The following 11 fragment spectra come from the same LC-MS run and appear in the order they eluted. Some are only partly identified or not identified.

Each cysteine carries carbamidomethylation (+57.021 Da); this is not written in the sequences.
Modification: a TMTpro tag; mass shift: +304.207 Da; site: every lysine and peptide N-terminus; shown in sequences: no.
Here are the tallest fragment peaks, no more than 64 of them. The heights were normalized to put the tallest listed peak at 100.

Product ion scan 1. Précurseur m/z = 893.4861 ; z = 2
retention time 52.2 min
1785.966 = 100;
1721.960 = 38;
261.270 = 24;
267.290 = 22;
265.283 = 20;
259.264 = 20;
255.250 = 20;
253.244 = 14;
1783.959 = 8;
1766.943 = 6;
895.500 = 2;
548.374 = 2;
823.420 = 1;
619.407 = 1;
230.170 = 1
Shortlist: {"SGM[Oxidation]VQSQEAPK": "85%"}
Elemental formula: C63[13C]14H130N16[15N]4O25S | Calculated mass: 1784.9588 Da | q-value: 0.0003
Annotation: y2 (548.37); y3 (619.41); b5 (823.42); precursor (1785.97)

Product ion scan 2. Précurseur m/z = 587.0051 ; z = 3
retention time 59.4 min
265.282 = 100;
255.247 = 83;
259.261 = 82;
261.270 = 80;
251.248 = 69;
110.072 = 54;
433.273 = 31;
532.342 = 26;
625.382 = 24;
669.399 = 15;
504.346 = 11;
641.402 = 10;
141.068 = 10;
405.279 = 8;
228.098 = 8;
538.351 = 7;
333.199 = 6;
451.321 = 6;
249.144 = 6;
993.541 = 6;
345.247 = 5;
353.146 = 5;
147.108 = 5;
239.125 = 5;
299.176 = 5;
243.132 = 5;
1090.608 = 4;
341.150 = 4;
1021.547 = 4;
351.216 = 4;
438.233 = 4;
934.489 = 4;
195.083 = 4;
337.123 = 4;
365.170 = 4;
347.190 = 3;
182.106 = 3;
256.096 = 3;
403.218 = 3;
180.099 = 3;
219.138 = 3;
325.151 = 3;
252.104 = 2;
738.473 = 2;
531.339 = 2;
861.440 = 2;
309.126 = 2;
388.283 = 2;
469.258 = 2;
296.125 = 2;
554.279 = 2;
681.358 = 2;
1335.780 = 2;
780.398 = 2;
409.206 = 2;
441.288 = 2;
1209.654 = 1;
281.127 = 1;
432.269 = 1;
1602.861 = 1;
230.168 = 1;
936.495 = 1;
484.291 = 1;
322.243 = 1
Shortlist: {"QVHPDT[Dehydrated]GISSK": "60%", "QVHPD[Dehydrated]TGISSK": "30%"}
Annotation, assuming the first: imm H (110.07); PDT[Dehydrated] internal (296.13); PDT[Dehydrated]G internal (353.15); a1 (405.28); b1 (433.27); y1 (451.32); a2 (504.35); b2 (532.34); y2 (538.35); y3 (625.38); a3 (641.40); b3 (669.40); y4 (738.47); y7 (993.54); b7 (1021.55); y8 (1090.61); y9-H2O (1209.65)

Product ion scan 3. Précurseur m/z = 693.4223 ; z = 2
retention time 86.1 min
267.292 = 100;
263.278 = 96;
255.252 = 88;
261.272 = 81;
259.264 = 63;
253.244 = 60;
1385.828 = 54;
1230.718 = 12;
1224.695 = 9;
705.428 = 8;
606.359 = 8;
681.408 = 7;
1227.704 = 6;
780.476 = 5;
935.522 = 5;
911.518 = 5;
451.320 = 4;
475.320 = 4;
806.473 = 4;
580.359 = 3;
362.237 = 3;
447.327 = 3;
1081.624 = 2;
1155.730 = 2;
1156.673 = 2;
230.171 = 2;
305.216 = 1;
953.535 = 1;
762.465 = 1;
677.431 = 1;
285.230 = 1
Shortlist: {"GIMVTEK": "90%"}
Elemental formula: C49[13C]14H110N10[15N]4O17S | Calculated mass: 1384.8245 Da | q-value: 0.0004
Annotation: cleaved tag (305.22); b1 (362.24); a2 (447.33); y1 (451.32); b2 (475.32); y2 (580.36); b3 (606.36); a4 (677.43); y3 (681.41); b4 (705.43); y4-H2O (762.47); y4 (780.48); b5 (806.47); y5 (911.52); b6 (935.52); precursor (1385.83)

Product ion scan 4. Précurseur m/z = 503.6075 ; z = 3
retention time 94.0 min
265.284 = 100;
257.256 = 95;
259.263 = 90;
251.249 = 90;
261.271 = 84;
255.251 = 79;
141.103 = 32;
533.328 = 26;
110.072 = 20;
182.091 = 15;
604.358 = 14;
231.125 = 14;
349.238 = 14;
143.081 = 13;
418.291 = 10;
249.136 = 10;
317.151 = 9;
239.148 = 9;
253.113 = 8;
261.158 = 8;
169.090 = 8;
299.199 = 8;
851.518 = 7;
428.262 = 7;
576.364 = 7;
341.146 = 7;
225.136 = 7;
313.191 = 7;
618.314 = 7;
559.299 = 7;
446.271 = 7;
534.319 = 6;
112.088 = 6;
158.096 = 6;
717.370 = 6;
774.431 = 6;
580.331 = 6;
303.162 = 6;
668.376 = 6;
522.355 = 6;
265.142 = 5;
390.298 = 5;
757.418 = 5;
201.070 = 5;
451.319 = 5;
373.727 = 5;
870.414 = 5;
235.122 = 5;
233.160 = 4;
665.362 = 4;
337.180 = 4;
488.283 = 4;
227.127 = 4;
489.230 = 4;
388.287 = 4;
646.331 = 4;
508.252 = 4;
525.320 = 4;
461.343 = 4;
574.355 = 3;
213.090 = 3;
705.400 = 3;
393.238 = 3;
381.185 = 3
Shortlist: {"IDATSASMLAS[Dehydrated]R": "25%", "IDATSAS[Dehydrated]MLASR": "5%"}
Annotation, assuming the first: a1 (390.30); b1 (418.29); y4 (428.26); b2 (533.33); y5 (559.30); a3 (576.36); b3 (604.36); y6 (646.33); b4 (705.40); y7 (717.37); b5-H2O (774.43)

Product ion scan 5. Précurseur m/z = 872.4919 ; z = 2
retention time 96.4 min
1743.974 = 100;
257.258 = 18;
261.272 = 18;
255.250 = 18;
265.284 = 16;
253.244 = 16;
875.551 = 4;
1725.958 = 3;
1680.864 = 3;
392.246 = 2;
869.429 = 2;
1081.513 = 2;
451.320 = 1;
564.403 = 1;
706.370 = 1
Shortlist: {"SSGT[Dehydrated]SYPDVLK": "15%", "SS[Dehydrated]GTSYPDVLK": "10%", "SSGTS[Dehydrated]YPDVLK": "10%"}
Annotation, assuming the first: b1 (392.25); y1 (451.32); y2 (564.40); b5 (706.37); b6 (869.43); y5 (875.55); b8 (1081.51); precursor (1743.97)

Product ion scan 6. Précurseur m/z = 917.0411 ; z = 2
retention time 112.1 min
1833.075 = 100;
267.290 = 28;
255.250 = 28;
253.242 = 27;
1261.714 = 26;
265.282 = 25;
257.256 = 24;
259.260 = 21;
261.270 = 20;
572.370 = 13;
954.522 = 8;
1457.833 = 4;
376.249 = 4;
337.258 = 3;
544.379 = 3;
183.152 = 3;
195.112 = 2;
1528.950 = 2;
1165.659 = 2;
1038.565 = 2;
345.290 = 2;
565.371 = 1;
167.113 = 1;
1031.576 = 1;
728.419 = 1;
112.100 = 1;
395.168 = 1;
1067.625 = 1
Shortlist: {"APVPPLPEYGGK": "99%"}
Elemental formula: C74[13C]14H139N15[15N]4O22 | Calculated mass: 1832.0693 Da | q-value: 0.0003
Annotation: b1 (376.25); a3 (544.38); y3 (565.37); b3 (572.37); y4 (728.42); y6 (954.52); y7 (1067.63); y9 (1261.71); y11 (1457.83); precursor (1833.08)

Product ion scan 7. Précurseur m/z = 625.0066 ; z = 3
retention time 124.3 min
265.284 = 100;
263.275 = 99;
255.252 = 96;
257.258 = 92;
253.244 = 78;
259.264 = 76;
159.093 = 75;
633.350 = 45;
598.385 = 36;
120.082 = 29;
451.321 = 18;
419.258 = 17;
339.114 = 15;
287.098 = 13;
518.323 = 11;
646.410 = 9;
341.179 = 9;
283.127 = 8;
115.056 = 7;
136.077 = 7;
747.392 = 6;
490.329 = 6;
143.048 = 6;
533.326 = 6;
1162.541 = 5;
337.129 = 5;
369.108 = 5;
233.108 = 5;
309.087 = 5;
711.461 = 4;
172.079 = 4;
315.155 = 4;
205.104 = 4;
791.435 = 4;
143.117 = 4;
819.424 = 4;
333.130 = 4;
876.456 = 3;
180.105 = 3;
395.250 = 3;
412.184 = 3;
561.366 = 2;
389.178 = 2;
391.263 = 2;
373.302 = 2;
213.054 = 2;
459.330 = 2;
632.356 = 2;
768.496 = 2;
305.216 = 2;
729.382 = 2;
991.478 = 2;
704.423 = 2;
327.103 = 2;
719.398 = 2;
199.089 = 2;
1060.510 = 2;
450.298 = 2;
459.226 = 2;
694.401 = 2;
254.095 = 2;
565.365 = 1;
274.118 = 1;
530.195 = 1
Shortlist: {"NVDWGDNGLFK": "99%"}
Elemental formula: C73[13C]14H131N17[15N]4O24 | Calculated mass: 1872.0027 Da | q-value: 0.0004
Annotation: imm F (120.08); imm W (159.09); GDN internal (287.10); cleaved tag (305.22); a1 (391.26); b1 (419.26); y1 (451.32); a2 (490.33); b2 (518.32); y2 (598.39); b3 (633.35); y3 (711.46); y4 (768.50); a4 (791.44); b4 (819.42); b5 (876.46); b6 (991.48); b8 (1162.54)

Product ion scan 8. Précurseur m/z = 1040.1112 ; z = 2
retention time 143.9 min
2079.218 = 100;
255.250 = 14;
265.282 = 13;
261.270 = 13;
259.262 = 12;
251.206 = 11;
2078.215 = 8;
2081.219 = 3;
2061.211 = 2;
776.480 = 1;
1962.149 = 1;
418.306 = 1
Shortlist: {"LGISTPEELGLDKV": "60%"}
Annotation: b1 (418.31); b5 (776.48); b13 (1962.15); precursor (2079.22)

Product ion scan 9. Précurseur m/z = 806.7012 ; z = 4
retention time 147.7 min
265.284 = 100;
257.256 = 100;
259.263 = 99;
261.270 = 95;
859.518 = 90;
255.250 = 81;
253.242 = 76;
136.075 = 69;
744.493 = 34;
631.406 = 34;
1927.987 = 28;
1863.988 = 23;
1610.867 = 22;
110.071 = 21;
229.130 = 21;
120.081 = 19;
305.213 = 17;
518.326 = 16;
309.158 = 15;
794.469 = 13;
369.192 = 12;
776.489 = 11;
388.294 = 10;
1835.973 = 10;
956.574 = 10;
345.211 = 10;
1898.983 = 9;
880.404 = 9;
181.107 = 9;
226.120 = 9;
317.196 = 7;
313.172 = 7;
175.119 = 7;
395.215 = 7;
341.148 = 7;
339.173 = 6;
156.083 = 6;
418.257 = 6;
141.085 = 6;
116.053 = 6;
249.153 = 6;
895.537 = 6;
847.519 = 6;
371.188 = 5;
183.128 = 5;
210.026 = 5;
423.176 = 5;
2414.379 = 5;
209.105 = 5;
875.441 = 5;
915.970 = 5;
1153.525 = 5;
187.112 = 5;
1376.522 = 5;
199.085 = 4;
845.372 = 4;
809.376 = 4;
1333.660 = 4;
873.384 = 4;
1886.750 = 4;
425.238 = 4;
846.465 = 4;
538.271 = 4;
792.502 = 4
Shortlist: {"NVLLDPQLVPGGGASEM[Oxidation]AVAHALT[Dehydrated]EK": "25%", "NVLLDPQLVPGGGASEM[Oxidation]AVAHALTE[Dehydrated]K": "10%"}
Annotation, assuming the first: imm H (110.07); cleaved tag (305.21); DPQ internal (341.15); b2 (518.33); b3 (631.41); b4 (744.49); y4 (776.49); y5 (847.52); b5 (859.52); y16²⁺ (915.97); b6 (956.57); y17-CH4SO (1863.99); y17 (1927.99)

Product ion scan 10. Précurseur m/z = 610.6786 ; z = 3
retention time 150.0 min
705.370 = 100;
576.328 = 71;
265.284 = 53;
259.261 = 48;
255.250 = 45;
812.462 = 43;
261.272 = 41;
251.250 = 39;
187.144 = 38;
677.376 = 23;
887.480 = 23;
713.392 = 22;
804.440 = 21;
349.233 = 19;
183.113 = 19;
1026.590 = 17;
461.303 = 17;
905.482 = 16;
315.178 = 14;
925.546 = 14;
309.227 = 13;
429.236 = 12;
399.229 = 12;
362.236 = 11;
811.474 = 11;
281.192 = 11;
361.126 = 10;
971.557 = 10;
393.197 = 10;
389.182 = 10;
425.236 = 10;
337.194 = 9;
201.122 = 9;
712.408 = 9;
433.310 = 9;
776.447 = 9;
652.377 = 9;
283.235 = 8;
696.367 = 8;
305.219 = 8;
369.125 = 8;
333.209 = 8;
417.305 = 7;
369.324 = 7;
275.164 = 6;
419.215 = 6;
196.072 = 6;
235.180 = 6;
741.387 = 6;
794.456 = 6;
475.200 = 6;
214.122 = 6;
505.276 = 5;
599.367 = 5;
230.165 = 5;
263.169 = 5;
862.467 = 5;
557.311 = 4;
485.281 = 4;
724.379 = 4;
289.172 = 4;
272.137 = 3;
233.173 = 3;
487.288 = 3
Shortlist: {"GVDEVTIVN[Ammonia-loss]ILTNR": "65%", "GVDEVTIVNILTN[Ammonia-loss]R": "5%"}
Annotation, assuming the first: y2-NH3 (272.14); b1 (362.24); N[Ammonia-loss]ILT internal (425.24); a2 (433.31); b2 (461.30); y4-H2O (485.28); b3 (576.33); a4 (677.38); y6-NH3 (696.37); b4 (705.37); y6 (713.39); a5 (776.45); y7-H2O (794.46); b5 (804.44); y7 (812.46); b6-H2O (887.48); b6 (905.48); y8 (925.55); y9 (1026.59)

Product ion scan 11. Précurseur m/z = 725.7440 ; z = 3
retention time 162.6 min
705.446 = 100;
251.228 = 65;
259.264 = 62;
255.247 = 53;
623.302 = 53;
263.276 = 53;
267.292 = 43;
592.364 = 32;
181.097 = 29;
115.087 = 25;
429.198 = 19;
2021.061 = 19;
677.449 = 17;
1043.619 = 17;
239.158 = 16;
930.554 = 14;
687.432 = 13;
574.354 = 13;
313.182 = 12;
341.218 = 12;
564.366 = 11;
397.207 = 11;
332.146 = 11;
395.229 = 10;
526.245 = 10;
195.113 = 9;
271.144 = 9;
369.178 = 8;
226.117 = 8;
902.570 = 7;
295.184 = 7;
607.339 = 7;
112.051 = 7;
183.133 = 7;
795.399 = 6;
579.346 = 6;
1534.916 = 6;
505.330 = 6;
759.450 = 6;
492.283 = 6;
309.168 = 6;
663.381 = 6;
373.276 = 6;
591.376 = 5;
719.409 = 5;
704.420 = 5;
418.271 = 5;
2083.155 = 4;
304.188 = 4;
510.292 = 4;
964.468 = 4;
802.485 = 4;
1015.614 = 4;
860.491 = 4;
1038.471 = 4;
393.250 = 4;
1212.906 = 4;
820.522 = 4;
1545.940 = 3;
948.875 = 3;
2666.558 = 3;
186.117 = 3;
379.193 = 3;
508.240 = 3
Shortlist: {"LSSLPQIPTPTLPPPPSE": "99%"}
Elemental formula: C94[13C]7H164N20[15N]2O30 | Calculated mass: 2174.2159 Da | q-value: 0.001
Annotation: y3 (332.15); PTPT internal (397.21); y4 (429.20); b2 (505.33); y5-H2O (508.24); PTPTL internal (510.29); y5 (526.25); a3 (564.37); b3-H2O (574.35); b3 (592.36); y6 (623.30); a4 (677.45); b4-H2O (687.43); b4 (705.45); b5 (802.49); b6 (930.55); b12-H2O (1534.92)

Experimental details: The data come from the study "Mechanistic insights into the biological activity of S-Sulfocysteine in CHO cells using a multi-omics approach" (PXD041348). Organism: Cricetulus griseus. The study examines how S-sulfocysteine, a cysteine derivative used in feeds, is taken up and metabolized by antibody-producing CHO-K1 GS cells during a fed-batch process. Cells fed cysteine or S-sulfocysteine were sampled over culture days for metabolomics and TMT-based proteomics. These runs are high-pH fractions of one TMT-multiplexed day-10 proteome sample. Recorded for this sample: run type: fraction series; strain: CHO-K1 GS; material: cells; extract: tryptic peptides, high pH reversed-phase fraction; fraction: fraction 3. Cleavage enzyme: trypsin. Run on timsTOF Pro.